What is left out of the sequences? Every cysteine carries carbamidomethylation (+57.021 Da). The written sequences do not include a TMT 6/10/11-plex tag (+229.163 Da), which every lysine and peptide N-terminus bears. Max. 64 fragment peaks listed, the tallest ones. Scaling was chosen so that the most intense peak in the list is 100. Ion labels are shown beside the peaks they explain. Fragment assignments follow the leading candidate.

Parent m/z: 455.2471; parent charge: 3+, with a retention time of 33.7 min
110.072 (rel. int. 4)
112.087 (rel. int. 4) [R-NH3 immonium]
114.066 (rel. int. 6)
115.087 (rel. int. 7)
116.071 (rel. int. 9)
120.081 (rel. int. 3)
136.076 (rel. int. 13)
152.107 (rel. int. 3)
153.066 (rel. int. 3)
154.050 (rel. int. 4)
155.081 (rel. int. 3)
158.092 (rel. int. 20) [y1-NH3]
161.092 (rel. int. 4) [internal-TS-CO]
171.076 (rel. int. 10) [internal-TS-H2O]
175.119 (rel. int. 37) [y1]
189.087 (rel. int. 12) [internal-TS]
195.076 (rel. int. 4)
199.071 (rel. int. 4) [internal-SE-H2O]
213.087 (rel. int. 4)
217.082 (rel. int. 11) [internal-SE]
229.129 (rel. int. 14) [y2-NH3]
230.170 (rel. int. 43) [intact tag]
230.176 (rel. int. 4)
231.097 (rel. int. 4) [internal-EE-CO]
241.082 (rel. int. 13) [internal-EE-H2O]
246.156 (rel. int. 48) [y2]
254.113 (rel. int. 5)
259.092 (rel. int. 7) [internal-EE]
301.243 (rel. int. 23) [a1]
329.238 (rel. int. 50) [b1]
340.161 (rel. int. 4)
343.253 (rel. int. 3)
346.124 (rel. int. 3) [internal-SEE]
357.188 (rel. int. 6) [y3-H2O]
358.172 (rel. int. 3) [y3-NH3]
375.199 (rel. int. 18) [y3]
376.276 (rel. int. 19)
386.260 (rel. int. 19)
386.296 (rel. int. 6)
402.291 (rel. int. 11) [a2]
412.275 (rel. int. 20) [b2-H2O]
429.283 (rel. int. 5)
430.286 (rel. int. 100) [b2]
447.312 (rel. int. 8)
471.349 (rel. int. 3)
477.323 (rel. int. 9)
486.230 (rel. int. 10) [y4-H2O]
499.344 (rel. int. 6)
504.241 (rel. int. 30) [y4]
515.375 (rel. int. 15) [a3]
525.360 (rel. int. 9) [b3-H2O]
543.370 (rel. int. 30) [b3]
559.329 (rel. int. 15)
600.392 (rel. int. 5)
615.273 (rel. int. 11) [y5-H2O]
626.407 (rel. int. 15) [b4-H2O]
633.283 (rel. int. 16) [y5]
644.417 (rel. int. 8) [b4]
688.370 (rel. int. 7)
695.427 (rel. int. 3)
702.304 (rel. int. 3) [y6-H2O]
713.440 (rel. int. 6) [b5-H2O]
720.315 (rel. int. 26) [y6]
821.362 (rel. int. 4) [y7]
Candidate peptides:
  VTLTSEEEAR (confidence 0.99)
Precursor mass error: +0.1 ppm
Bonds covered: 9 of 9
Protein match: L-lactate dehydrogenase A chain (LDHA, P00338)
Observed mass: 1362.719 Da
Order not shown by the fragments: none

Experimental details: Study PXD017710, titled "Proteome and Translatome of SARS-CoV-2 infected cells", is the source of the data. Species of origin: Homo sapiens. Recorded for this sample: run type: fraction series; material: cells; fraction: 2. Enzyme used for proteolysis: trypsin. Note that the data were acquired on Q Exactive HF with HCD fragmentation.